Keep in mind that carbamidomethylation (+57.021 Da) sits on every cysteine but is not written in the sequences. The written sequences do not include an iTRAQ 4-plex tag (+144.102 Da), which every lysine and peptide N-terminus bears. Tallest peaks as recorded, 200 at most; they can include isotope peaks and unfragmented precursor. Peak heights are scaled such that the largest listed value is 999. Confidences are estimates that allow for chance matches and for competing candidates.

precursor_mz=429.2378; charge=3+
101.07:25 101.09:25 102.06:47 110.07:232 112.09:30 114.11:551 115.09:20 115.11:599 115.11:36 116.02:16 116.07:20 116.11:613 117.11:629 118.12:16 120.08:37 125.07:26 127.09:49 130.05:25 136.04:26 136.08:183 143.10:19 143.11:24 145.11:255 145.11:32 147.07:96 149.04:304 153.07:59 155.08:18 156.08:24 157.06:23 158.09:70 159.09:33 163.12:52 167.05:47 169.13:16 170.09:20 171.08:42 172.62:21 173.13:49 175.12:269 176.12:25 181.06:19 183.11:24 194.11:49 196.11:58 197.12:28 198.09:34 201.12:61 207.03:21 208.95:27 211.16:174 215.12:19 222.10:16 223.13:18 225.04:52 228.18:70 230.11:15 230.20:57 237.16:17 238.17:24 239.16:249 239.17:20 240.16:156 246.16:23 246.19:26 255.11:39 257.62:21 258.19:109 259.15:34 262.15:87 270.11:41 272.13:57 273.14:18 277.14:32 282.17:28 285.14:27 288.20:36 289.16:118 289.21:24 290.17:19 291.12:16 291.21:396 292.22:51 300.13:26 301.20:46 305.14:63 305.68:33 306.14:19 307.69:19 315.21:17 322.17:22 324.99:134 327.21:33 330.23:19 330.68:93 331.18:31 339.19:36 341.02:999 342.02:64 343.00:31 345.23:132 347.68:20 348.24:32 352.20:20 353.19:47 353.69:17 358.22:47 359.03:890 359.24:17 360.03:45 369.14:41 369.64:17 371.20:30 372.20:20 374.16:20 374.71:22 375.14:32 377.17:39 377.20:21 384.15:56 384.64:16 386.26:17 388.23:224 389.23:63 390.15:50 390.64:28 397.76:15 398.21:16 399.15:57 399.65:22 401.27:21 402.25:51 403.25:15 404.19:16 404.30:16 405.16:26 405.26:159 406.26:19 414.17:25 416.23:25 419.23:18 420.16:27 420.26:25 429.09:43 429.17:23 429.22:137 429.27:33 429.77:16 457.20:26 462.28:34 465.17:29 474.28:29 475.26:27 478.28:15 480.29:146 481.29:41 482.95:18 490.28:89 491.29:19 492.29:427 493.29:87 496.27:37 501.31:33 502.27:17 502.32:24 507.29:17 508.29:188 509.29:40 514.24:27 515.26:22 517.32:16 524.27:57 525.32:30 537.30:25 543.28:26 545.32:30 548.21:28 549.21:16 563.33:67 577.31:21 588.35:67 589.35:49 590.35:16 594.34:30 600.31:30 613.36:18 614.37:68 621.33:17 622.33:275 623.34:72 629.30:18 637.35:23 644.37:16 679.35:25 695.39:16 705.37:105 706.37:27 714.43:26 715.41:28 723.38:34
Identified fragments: 114.11 [reporter]; 115.11 [reporter]; 115.11 [reporter]; 116.11 [reporter]; 117.11 [reporter]; 118.12 [reporter 13C]; 136.08 [Imm-Y]; 145.11 [intact tag]; 230.20 [a1]; 258.19 [b1]; 282.17 [y4²⁺]; 291.21 [y1]; 292.22 [y1 13C]; 327.21 [b2-H2O]; 345.23 [b2]; 388.23 [y2-NH3]; 389.23 [y2-NH3 13C]; 405.26 [y2]; 406.26 [y2 13C]; 474.28 [y3-H2O]; 475.26 [y3-NH3]; 480.29 [a3]; 481.29 [a3 13C]; 490.28 [b3-H2O]; 491.29 [b3-H2O 13C]; 492.29 [y3]; 493.29 [y3 13C]; 508.29 [b3]; 509.29 [b3 13C]; 545.32 [y4-H2O]; 563.33 [y4]; 594.34 [a4]; 622.33 [b4]; 623.34 [b4 13C]; 695.39 [a5]; 705.37 [b5-H2O]; 706.37 [b5-H2O 13C]; 723.38 [b5]
Best candidate: LSYNTASNK
Est. probability: 99%
Modified residues: only the fixed ones
Elemental formula: C50[13C]6H92N14[15N]2O18
Explained intensity: 41%
Backbone bonds with an ion: 8 of 8
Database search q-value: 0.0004
Source protein: Large ribosomal subunit protein eL34 (Rpl34, Q9D1R9)
Neutral mass: 1284.692 Da
Residues the ladder does not order: none

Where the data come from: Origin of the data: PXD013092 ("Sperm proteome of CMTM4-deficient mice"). The sample was sourced from Mus musculus. The sample: material: sperm; itraq mix: Cmtm4 knockout and wild type. Proteolytic enzyme: trypsin. Instrument: Q Exactive.